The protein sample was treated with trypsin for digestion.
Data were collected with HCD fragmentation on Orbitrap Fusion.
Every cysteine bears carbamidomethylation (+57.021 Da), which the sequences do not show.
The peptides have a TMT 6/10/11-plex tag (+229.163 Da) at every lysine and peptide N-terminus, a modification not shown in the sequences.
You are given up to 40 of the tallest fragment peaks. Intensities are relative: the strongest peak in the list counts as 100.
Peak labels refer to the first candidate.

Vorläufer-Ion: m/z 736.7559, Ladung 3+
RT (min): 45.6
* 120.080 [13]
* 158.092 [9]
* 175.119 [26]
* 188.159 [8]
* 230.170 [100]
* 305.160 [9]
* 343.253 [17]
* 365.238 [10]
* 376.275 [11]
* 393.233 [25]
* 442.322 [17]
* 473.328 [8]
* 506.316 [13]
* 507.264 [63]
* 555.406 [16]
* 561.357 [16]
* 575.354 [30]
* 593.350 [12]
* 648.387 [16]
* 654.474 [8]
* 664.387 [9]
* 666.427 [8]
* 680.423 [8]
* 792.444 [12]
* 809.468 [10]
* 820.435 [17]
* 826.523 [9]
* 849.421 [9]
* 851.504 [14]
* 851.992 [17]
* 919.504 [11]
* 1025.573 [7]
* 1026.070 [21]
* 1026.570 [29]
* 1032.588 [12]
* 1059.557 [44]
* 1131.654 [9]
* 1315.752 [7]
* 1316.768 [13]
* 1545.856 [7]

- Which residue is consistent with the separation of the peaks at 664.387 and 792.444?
  A difference of 128.057 is observed; it matches glutamine (Q), residue mass 128.059.

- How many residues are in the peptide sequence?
  15 amino acid residues.

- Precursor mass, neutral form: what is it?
  Applying (m/z − 1.00728) × 3 yields 2207.246 Da.

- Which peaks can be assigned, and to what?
  175.119 [y_1 +R], 507.264 [y_4 +GQF], 849.421 [y_7 +LND], 1059.557 [y_9 +PL], 393.233 [b_1 +Y], 506.316 [b_2 +L], 593.350 [b_3 +S], 664.387 [b_4 +A], 792.444 [b_5 +Q], 575.354 [b_6 2+ +K], 680.423 [b_8 2+ +PL], 851.504 [b_11 2+ +LND], 158.092 [y_1-NH3], 305.160 [y_2-NH3], 365.238 [a_1], 120.080 [imm. F], 230.170 [intact tag]

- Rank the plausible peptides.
  YLSAQKPLLNDGQFR - 0.99